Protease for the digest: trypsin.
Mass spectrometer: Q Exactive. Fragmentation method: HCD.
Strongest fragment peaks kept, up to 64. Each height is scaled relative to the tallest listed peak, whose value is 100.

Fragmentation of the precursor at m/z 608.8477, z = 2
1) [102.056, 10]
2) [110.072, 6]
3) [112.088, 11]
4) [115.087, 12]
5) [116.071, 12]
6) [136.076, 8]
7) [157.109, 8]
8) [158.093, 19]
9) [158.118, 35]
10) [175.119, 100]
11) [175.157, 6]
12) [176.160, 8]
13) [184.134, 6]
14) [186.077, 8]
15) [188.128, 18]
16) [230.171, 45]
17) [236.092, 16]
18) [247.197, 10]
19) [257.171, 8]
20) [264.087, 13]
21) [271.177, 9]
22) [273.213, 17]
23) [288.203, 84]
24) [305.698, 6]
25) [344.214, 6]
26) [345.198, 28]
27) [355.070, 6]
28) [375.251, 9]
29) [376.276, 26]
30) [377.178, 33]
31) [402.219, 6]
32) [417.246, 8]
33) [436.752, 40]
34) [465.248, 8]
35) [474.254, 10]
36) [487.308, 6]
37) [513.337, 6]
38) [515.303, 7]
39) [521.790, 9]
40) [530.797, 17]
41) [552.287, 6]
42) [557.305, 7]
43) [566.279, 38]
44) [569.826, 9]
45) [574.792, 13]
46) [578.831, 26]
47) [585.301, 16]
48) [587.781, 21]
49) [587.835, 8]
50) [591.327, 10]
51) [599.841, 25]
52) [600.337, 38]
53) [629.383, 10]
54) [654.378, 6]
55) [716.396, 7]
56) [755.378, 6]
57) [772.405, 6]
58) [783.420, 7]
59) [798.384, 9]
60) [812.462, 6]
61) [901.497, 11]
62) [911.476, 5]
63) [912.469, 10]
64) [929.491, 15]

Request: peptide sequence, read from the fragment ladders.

Precursor (2+) at m/z 608.8477: neutral mass 1215.681 Da.

y series read C-terminus first; origin at water plus a proton (19.018):
y1 175.119: +156.101 = R
y2 288.203: +113.084 = L/I
y3 417.246: +129.043 = E
Last y -> MH+ (whole peptide): 799.44 = a gap, left open

We read the b series from the N-terminus, starting from a proton (1.007):
b1 345.198: +344.191 = D with the terminal +229.16
b2 402.219: +57.021 = G
b3 515.303: +113.084 = L/I
b 929.491: +414.188 = a gap, left open
Between the last b ion and the whole peptide (MH+ - H2O): 269.19 = a gap that could be L/I + R

The complement of y 417.246 lies 285.15 from b 515.303: a gap that could be E + R, or V + W

Putting the steps together: [TMT6plex]-DGL[gap 285.15]ELR. This is not a full sequence. L stands for leucine or isoleucine, which have the same mass.

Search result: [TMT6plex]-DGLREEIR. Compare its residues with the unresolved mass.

Gap 285.15 -> RE (285.144)
Calculated mass 1215.677 Da; observed 1215.681 Da.

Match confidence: 98%
Ion assignments: 102.056 [E immonium], 112.088 [R-NH3 immonium], 157.109 [y1-H2O+], 158.093 [y1-NH3+], 175.119 [y1+], 230.171 [cleaved tag], 271.177 [y2-NH3+], 288.203 [y2+], 345.198 [b1+], 402.219 [b2+], 417.246 [y3+], 436.752 [y7++], 465.248 [b6++], 487.308 [a3+], 515.303 [b3+], 521.790 [b7++], 599.841 [prec-H2O++], 600.337 [prec-NH3++], 654.378 [b4-NH3+], 783.420 [b5-NH3+], 901.497 [a6+], 911.476 [b6-H2O+], 912.469 [b6-NH3+], 929.491 [b6+]